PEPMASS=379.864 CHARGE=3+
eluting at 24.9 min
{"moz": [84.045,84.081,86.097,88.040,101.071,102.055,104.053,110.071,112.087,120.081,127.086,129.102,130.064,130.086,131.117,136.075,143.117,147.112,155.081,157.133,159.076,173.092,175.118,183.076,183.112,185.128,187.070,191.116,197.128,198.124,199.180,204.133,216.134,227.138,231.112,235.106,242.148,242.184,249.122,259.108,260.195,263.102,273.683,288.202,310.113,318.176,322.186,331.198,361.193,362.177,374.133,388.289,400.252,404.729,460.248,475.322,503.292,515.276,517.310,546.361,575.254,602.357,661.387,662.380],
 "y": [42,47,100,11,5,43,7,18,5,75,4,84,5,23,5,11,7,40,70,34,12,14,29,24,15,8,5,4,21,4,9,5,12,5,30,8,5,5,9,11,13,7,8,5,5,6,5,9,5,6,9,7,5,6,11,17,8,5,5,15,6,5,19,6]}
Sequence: EAEFDASKIK (secure, 99%)
Molecular formula: C50H80N12O18
Calculated mass: 1136.5714 Da
Intensity explained: 63%
Protein match: Myosin light chain 3 (Myl3, P16409)
Location: 39-48
Neutral mass: 1136.570 Da
Residues the ladder does not order: E1-E3
Ion assignments:
86.097  immonium L/I
129.102  y1-H2O
120.081  immonium F
84.081  immonium K-NH3
102.055  a1
84.045  immonium E-H2O
147.112  y1
183.076  b2-H2O
130.086  y1-NH3
661.387  y6
475.322  y4
546.361  y5
173.092  a2
260.195  y2
216.134  internal-SK
159.076  internal-AS
460.248  y8-H2O++
88.040  immonium D
331.198  y6++
273.683  y5++
235.106  internal-FD-CO
388.289  y3
263.102  internal-FD
404.729  y7++
322.186  y6-H2O++
242.184  y2-H2O
400.252  internal-ASKI
187.070  internal-DA
198.124  internal-SK-H2O

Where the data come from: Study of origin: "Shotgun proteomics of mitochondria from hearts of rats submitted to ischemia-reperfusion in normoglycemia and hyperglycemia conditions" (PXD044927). Sampled organism(s): Rattus norvegicus. The digestion used trypsin. The instrument was Q Exactive HF.